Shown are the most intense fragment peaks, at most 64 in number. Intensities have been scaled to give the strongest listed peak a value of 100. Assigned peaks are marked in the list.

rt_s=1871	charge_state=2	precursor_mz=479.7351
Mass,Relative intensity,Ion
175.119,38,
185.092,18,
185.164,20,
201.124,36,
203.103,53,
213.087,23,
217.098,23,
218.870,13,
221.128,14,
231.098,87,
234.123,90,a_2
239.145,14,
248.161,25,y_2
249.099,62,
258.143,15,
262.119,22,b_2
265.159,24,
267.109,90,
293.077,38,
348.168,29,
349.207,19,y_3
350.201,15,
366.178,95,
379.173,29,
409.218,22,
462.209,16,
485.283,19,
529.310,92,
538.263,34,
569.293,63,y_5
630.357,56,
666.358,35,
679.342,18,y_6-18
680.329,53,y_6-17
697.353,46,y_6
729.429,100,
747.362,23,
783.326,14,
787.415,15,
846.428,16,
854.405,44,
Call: NFQGYTTK
ID confidence: 98%
Monoisotopic mass: 957.4556 Da | Mass error: +0.1 ppm | Intensity explained: 22% | Order not fixed by the main ion series: N1-F2, G4-Y5, T7-K8

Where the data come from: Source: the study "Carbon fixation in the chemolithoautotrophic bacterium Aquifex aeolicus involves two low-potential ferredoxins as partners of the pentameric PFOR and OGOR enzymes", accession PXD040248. The sample derives from Aquifex aeolicus. Sample conditions: strain: VF5; material: cells; medium: SME mineral medium with H2/CO2 and thiosulfate; time: late exponential phase; extract: soluble fraction. Protease for the digest: trypsin. Instrument: Q Exactive, HCD.